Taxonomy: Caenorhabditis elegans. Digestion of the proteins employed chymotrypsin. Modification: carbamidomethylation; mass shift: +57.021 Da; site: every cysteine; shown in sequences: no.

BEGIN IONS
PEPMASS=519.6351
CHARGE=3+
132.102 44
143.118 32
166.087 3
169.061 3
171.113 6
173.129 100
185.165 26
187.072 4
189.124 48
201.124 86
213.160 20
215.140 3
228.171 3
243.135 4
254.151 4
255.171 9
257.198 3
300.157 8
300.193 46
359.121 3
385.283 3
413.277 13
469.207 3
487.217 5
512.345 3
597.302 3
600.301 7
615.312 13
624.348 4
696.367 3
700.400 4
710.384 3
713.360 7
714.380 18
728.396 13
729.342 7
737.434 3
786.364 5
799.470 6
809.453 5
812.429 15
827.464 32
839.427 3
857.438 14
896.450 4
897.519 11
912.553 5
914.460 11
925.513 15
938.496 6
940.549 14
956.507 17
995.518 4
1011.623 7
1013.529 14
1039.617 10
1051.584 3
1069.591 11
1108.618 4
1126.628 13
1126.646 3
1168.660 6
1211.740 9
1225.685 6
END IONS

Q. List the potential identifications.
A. SLVIVKKGDGEIEGL (almost certain, 99%)

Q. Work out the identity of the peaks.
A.
m/z 132.102: y1
m/z 169.061: internal GE-H2O
m/z 171.113: y2-H2O
m/z 173.129: a2
m/z 185.165: internal LV-CO
m/z 187.072: internal GE
m/z 189.124: y2
m/z 201.124: b2
m/z 213.160: internal LV
m/z 215.140: internal EI-CO
m/z 228.171: internal VK
m/z 243.135: internal EI
m/z 257.198: internal KK
m/z 300.157: y3-H2O
m/z 300.193: b3
m/z 359.121: internal GDGE
m/z 385.283: a4
m/z 413.277: b4
m/z 512.345: b5
m/z 1126.646: b11

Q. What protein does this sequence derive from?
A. Small ribosomal subunit protein eS6 (rps-6, Q9NEN6), residues 110 to 124.

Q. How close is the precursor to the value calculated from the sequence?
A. Using the theoretical m/z of 519.6347, one obtains an error of +0.9 ppm.

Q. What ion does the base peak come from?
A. Peak m/z 173.129 -> a2: the first 2 residues (SL), charge 1+, minus CO.

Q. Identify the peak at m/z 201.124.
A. Assignment for m/z 201.124: b2, i.e. the first 2 residues (SL), charge 1+.